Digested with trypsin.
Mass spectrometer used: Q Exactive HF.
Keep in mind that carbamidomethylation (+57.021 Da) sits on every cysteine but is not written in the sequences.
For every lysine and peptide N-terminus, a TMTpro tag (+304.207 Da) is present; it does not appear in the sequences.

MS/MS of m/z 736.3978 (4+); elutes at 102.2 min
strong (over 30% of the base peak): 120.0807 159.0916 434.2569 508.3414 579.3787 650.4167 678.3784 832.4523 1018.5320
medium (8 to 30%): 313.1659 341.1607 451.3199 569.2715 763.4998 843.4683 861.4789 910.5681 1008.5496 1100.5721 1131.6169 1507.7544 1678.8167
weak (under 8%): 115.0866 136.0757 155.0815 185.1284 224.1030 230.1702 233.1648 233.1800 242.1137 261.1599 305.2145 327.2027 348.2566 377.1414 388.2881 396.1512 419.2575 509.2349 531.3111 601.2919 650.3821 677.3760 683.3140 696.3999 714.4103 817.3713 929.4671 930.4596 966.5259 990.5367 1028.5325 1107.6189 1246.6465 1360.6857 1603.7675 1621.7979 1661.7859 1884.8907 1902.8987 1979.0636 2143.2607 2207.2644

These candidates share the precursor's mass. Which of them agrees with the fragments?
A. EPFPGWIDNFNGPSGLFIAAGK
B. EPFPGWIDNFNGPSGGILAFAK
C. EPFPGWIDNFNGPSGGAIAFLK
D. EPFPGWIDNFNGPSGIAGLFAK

Chosen: A (EPFPGWIDNFNGPSGLFIAAGK).

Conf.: 0.99
Matched peaks:
120.08  imm. F
155.08  int. PG
159.09  imm. W
185.13  int. IA
224.10  int. GPS-H2O
233.16  int. LF-CO
242.11  int. GPS
261.16  int. LF
305.21  intact tag
341.16  int. PGW
434.26  b1
451.32  y1
508.34  y2
531.31  b2
569.27  int. PGWID
579.38  y3
650.38  a3
650.42  y4
678.38  b3
683.31  int. PGWIDN
763.50  y5
832.45  b5
910.57  y6
990.54  a6
1018.53  b6
1131.62  b7
1246.65  b8
1360.69  b9
1507.75  b10
1621.80  b11
1661.79  b12-NH3
1678.82  b12
1902.90  b15-NH3